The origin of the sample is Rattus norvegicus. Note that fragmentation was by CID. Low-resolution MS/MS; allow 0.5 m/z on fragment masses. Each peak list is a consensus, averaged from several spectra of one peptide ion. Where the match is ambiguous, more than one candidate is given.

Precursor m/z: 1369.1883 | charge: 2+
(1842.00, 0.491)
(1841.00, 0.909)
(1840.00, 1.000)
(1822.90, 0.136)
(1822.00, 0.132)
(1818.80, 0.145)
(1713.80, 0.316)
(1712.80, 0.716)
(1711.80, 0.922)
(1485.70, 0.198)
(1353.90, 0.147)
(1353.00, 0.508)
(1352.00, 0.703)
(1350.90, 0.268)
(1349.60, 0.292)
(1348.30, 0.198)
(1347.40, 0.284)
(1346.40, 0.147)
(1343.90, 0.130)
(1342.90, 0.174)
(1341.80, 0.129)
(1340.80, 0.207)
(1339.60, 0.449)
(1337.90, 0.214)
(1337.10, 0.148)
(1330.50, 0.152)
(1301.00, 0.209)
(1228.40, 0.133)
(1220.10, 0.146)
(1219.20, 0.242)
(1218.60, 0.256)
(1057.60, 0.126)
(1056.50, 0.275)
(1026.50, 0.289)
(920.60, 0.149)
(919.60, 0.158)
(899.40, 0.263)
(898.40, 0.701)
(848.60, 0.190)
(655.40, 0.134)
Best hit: HFQLEQDKPEEQTAHAFVNVLTR (prob. 90%)
Chemical formula: C121H185N35O38
Calculated monoisotopic mass: 2736.3620 Da
Share of listed intensity explained: 53%
Backbone bonds with an ion: 8 of 22
Residues the ladder does not order: F2-E5, Q6-D7, P9-E10, E11-A14, F17-R23
Fragment annotation: b5 (655.40), y7 (848.60), b7 (898.40), b7 isotope (899.40), y8 (919.60), b8 (1026.50), y9 (1056.50), y9 isotope (1057.60), y22^2 (1301.00), y13 (1485.70), y15 (1711.80), y15 isotope (1712.80), b15 (1818.80), y16-H2O (1822.00), y16-H2O isotope (1822.90), y16 (1840.00), y16 isotope (1841.00)